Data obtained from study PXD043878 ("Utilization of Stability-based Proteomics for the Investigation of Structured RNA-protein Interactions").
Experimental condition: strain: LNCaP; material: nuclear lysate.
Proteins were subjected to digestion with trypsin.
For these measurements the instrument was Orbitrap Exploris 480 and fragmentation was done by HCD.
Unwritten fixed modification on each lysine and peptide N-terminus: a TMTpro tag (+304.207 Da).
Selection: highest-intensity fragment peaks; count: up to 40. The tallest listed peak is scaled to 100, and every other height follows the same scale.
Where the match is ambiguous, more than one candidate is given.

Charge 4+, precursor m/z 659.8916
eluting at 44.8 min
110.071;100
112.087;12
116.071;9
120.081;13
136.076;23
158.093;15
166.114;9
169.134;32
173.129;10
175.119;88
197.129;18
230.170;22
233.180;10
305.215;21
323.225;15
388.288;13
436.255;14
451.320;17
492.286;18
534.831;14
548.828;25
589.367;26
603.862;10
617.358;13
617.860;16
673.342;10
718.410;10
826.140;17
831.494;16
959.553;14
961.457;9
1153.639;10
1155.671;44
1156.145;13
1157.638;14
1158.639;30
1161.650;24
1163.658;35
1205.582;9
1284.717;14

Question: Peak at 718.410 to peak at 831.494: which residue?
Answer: Delta = 113.084; match: leucine or isoleucine (L/I) (residue mass 113.084).

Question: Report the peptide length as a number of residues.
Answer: Number of residues: 17.

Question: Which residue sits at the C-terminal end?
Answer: It is arginine (R).

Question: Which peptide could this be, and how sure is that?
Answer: MTLKNREPVQLETLSIR - confident

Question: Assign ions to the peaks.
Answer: 175.119 y1 | 1155.671 y10 | 589.367 y5 | 305.215 whole tag | 831.494 y7 | 158.093 y1-NH3 | 959.553 y8 | 436.255 b1 | 1284.717 y11 | 112.087 imm(R-NH3) | 718.410 y6

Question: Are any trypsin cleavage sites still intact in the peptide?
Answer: Missed cleavages: 2; C-terminal to K4 and R6.